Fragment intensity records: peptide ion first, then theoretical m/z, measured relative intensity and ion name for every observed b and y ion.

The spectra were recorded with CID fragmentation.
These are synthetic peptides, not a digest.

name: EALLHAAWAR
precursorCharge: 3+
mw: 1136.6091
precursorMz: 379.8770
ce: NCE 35
MZ: [123.582, 175.119, 201.087, 216.621, 246.156, 252.140, 282.661, 287.658, 318.179, 353.698, 356.188, 412.730, 432.235, 446.737, 469.272, 503.272, 564.314, 574.310, 711.369]
int: [1, 9, 5, 180, 144, 19, 1, 26, 2, 2, 805, 660, 999, 1, 185, 29, 1, 10, 1]
ann: ["y2++", "y1", "b2", "y3++", "y2", "y4++", "b5++", "y5++", "b6++", "b7++", "y6++", "y7++", "y3", "b8++", "y8++", "y4", "b5", "y5", "y6"]

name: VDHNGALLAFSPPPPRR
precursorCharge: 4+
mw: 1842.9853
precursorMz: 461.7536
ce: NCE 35
MZ: [143.429, 166.114, 175.119, 208.131, 215.103, 240.482, 262.117, 269.493, 297.635, 311.693, 318.515, 331.220, 342.194, 352.162, 354.177, 360.219, 379.889, 403.735, 410.719, 417.584, 428.273, 441.263, 446.238, 466.204, 477.269, 498.284, 512.788, 519.772, 523.226, 525.326, 557.298, 563.288, 569.330, 582.313, 594.263, 611.814, 622.378, 625.872, 660.341, 661.391, 707.347, 719.431, 757.394, 806.463, 815.452, 820.431, 835.444, 891.468, 953.532, 1038.537, 1125.569]
int: [3, 2, 10, 3, 10, 15, 5, 6, 8, 20, 61, 14, 46, 8, 50, 303, 204, 394, 202, 53, 11, 54, 449, 3, 999, 7, 747, 73, 21, 18, 45, 112, 206, 22, 44, 12, 9, 63, 8, 4, 125, 4, 3, 1, 1, 54, 1, 35, 1, 1, 1]
ann: ["y3+++", "y2++", "y1", "y5+++", "b2", "y6+++", "b5++", "y7+++", "b6++", "y5++", "y8+++", "y2", "y9+++", "b3", "b7++", "y6++", "y10+++", "y7++", "b8++", "y11+++", "y3", "y12+++", "b9++", "b4", "y8++", "y14+++", "y9++", "b10++", "b5", "y4", "b16+++", "b11++", "y10++", "y16+++", "b6", "b12++", "y5", "y11++", "b13++", "y12++", "b7", "y6", "b15++", "y7", "y15++", "b8", "b16++", "b9", "y8", "b10", "b11"]

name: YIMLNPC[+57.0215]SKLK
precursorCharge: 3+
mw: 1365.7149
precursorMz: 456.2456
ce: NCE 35
MZ: [130.602, 147.113, 238.166, 260.197, 277.155, 318.181, 388.292, 408.195, 475.324, 480.271, 521.279, 554.270, 602.333, 610.812, 635.322, 635.354, 732.375, 732.407, 846.450, 892.406, 959.534, 979.438, 1090.575, 1107.533]
int: [6, 28, 9, 36, 999, 4, 23, 144, 64, 414, 65, 40, 447, 71, 79, 79, 168, 168, 58, 1, 9, 1, 1, 3]
ann: ["y2++", "y1", "y4++", "y2", "b2", "y5++", "y3", "b3", "y4", "y8++", "b4", "b9++", "y10++", "b10++", "b5", "y5", "b6", "y6", "y7", "b7", "y8", "b8", "y9", "b9"]

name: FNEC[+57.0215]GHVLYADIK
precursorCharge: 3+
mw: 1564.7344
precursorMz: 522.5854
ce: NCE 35
MZ: [147.113, 188.116, 260.197, 262.119, 305.166, 361.708, 373.140, 375.224, 391.161, 411.242, 422.674, 446.261, 479.216, 479.771, 508.282, 551.192, 560.748, 588.298, 596.266, 608.213, 609.324, 652.819, 653.780, 709.840, 710.322, 722.408, 745.272, 821.477, 844.341, 957.425, 958.536, 1015.557, 1120.488, 1175.588, 1191.525, 1306.552]
int: [1, 1, 420, 142, 6, 4, 32, 11, 63, 11, 33, 29, 45, 45, 134, 13, 73, 235, 30, 5, 139, 774, 999, 481, 481, 85, 30, 28, 28, 65, 29, 4, 2, 1, 1, 1]
ann: ["y1", "y3++", "y2", "b2", "y5++", "y6++", "b6++", "y3", "b3", "y7++", "b7++", "y4", "b8++", "y8++", "y9++", "b4", "b9++", "y10++", "b10++", "b5", "y5", "y11++", "b11++", "y12++", "b12++", "y6", "b6", "y7", "b7", "b8", "y8", "y9", "b9", "y10", "b10", "b11"]

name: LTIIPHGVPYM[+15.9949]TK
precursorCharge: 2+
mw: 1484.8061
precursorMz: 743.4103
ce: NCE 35
MZ: [215.139, 248.160, 328.223, 338.213, 377.694, 395.196, 441.307, 474.734, 523.260, 538.360, 546.316, 558.259, 579.802, 619.834, 636.344, 655.312, 670.358, 675.419, 686.868, 732.440, 754.380, 811.402, 831.509, 928.561, 948.461, 1045.514, 1091.625, 1158.598, 1238.660, 1271.682, 1339.708, 1372.729]
int: [4, 5, 63, 1, 2, 14, 74, 61, 212, 4, 1, 4, 67, 7, 66, 269, 2, 36, 20, 13, 21, 104, 197, 2, 45, 999, 12, 30, 15, 12, 8, 1]
ann: ["b2", "y2", "b3", "b6++", "y6++", "y3", "b4", "y8++", "y9++", "b5", "b10++", "y4", "y10++", "b11++", "y11++", "y5", "b12++", "b6", "y12++", "b7", "y6", "y7", "b8", "b9", "y8", "y9", "b10", "y10", "b11", "y11", "b12", "y12"]

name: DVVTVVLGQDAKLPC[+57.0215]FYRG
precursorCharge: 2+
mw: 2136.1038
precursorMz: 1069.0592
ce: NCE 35
MZ: [314.171, 395.204, 415.219, 514.287, 542.272, 556.289, 613.343, 613.356, 669.885, 677.832, 702.303, 706.343, 718.411, 726.440, 762.885, 783.461, 798.427, 799.356, 812.419, 861.953, 871.961, 911.520, 912.440, 912.477, 953.493, 962.011, 1011.546, 1026.547, 1031.543, 1040.535, 1097.584, 1111.572, 1225.679, 1226.599, 1338.763, 1354.657, 1411.679, 1435.816, 1524.763, 1595.846, 1623.831, 1722.900, 1742.915, 1823.947, 1905.978, 1923.016]
int: [9, 18, 22, 47, 25, 2, 87, 87, 4, 8, 21, 24, 2, 53, 34, 30, 9, 999, 74, 48, 3, 29, 455, 455, 7, 57, 116, 35, 63, 159, 40, 348, 25, 154, 407, 106, 490, 10, 245, 11, 144, 24, 7, 17, 4, 2]
ann: ["b3", "y3", "b4", "b5", "y4", "y9++", "b12++", "b6", "b13++", "y11++", "y5", "y12++", "b14++", "b7", "y13++", "b8", "b15++", "y6", "y14++", "y15++", "b16++", "b9", "y7", "y16++", "b17++", "y17++", "y18++", "b10", "b18++", "y8", "b11", "y9", "b12", "y10", "b13", "y11", "y12", "b14", "y13", "b15", "y14", "y15", "b16", "y16", "b17", "y17"]

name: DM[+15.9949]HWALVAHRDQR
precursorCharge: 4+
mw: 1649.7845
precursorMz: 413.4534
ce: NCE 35
MZ: [175.119, 192.107, 200.568, 237.793, 261.472, 263.070, 287.656, 293.608, 294.495, 303.178, 329.126, 332.190, 356.186, 385.668, 391.704, 400.129, 418.204, 435.202, 441.239, 450.212, 463.581, 470.721, 492.898, 497.781, 512.593, 533.299, 539.250, 574.306, 586.208, 617.301, 626.339, 657.245, 711.365, 738.844, 768.386, 770.329, 782.402, 869.397, 940.435]
int: [32, 3, 5, 17, 30, 25, 23, 24, 192, 342, 142, 234, 167, 215, 893, 66, 19, 60, 999, 330, 441, 30, 15, 388, 58, 193, 20, 8, 37, 8, 25, 169, 11, 1, 1, 100, 1, 8, 1]
ann: ["y1", "y4+++", "b3++", "y5+++", "y6+++", "b2", "y4++", "b4++", "y7+++", "y2", "b5++", "y8+++", "y5++", "b6++", "y6++", "b3", "y3", "b7++", "y7++", "b11+++", "y11+++", "b8++", "b12+++", "y8++", "y12+++", "y9++", "b9++", "y4", "b4", "b10++", "y10++", "b5", "y5", "b12++", "y12++", "b6", "y6", "b7", "b8"]

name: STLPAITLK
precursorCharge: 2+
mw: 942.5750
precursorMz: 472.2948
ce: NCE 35
MZ: [147.113, 189.087, 237.668, 260.197, 302.171, 321.713, 361.245, 378.255, 399.224, 428.779, 545.366, 583.345, 642.419, 684.393, 755.503, 797.477, 856.550]
int: [4, 102, 1, 7, 81, 54, 28, 345, 8, 8, 15, 24, 999, 4, 321, 6, 2]
ann: ["y1", "b2", "y4++", "y2", "b3", "y6++", "y3", "y7++", "b4", "y8++", "y5", "b6", "y6", "b7", "y7", "b8", "y8"]

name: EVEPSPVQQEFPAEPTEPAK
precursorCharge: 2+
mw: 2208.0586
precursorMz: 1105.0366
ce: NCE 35
MZ: [315.203, 358.161, 444.245, 542.246, 545.293, 608.298, 639.298, 642.346, 672.328, 736.357, 738.367, 771.388, 842.425, 866.425, 877.933, 939.478, 994.484, 1040.515, 1086.547, 1123.527, 1215.589, 1270.595, 1343.648, 1367.648, 1438.685, 1471.706, 1567.728, 1570.775, 1664.780, 1667.828, 1754.859, 1894.870, 1980.955]
int: [37, 10, 17, 29, 8, 1, 2, 837, 3, 11, 62, 94, 34, 74, 66, 999, 60, 8, 339, 81, 149, 351, 181, 9, 47, 186, 382, 9, 1, 205, 17, 118, 3]
ann: ["y3", "b3", "y4", "b5", "y5", "y11++", "b6", "y6", "y12++", "y13++", "b7", "y7", "y8", "b8", "y16++", "y9", "b9", "y19++", "y10", "b10", "y11", "b11", "y12", "b12", "b13", "y13", "b14", "y14", "b15", "y15", "y16", "b17", "y18"]

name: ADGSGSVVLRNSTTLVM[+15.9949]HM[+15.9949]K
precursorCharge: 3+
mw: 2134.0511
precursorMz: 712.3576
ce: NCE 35
MZ: [216.107, 244.093, 294.148, 331.125, 339.159, 388.146, 395.701, 431.207, 446.225, 475.178, 540.265, 572.291, 574.247, 578.242, 597.286, 673.315, 673.339, 675.337, 677.311, 729.881, 731.879, 779.415, 781.413, 786.399, 790.395, 830.947, 852.933, 874.463, 891.443, 902.974, 942.500, 946.490, 992.490, 994.980, 1056.543, 1079.522, 1143.575, 1193.565, 1244.623, 1345.671, 1458.755, 1557.823, 1704.859]
int: [8, 64, 158, 78, 49, 76, 55, 107, 122, 43, 94, 121, 161, 217, 88, 249, 249, 509, 463, 107, 290, 63, 646, 178, 219, 419, 42, 316, 265, 999, 138, 266, 119, 133, 21, 19, 53, 43, 47, 23, 7, 12, 7]
ann: ["y3++", "b3", "y2", "b4", "y5++", "b5", "y6++", "y3", "y7++", "b6", "y9++", "b12++", "b7", "y4", "y10++", "b8", "b14++", "y11++", "y5", "b15++", "y12++", "b16++", "y13++", "b9", "y6", "y14++", "b17++", "y15++", "y7", "y16++", "b10", "y17++", "y8", "b19++", "b11", "y9", "b12", "y10", "b13", "b14", "b15", "b16", "b17"]

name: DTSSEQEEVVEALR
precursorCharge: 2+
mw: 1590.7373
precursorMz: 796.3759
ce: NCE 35
MZ: [288.203, 304.114, 359.240, 391.146, 408.235, 488.283, 520.189, 587.351, 601.307, 644.823, 648.247, 686.420, 688.339, 738.862, 777.290, 815.462, 906.332, 944.505, 1005.401, 1072.563, 1104.469, 1201.606, 1233.512, 1288.638, 1304.549, 1375.670, 1417.633]
int: [99, 19, 287, 51, 27, 999, 114, 858, 47, 47, 221, 416, 440, 98, 561, 412, 135, 412, 422, 489, 625, 224, 275, 136, 221, 46, 459]
ann: ["y2", "b3", "y3", "b4", "y7++", "y4", "b5", "y5", "y10++", "y11++", "b6", "y6", "y12++", "y13++", "b7", "y7", "b8", "y8", "b9", "y9", "b10", "y10", "b11", "y11", "b12", "y12", "b13"]

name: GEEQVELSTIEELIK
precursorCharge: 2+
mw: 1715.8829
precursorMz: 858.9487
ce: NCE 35
MZ: [260.197, 316.114, 373.281, 423.253, 444.173, 502.324, 523.311, 543.241, 587.832, 631.366, 637.366, 672.284, 701.395, 744.450, 765.917, 785.368, 830.438, 845.498, 872.400, 932.530, 973.447, 1045.614, 1086.531, 1174.656, 1215.574, 1273.725, 1344.617, 1401.784, 1457.701, 1570.785]
int: [21, 28, 44, 12, 41, 143, 1, 243, 3, 377, 8, 162, 30, 196, 91, 567, 4, 381, 108, 979, 61, 470, 116, 999, 89, 267, 71, 35, 116, 187]
ann: ["y2", "b3", "y3", "y7++", "b4", "y4", "y9++", "b5", "y10++", "y5", "y11++", "b6", "y12++", "y6", "y13++", "b7", "y14++", "y7", "b8", "y8", "b9", "y9", "b10", "y10", "b11", "y11", "b12", "y12", "b13", "b14"]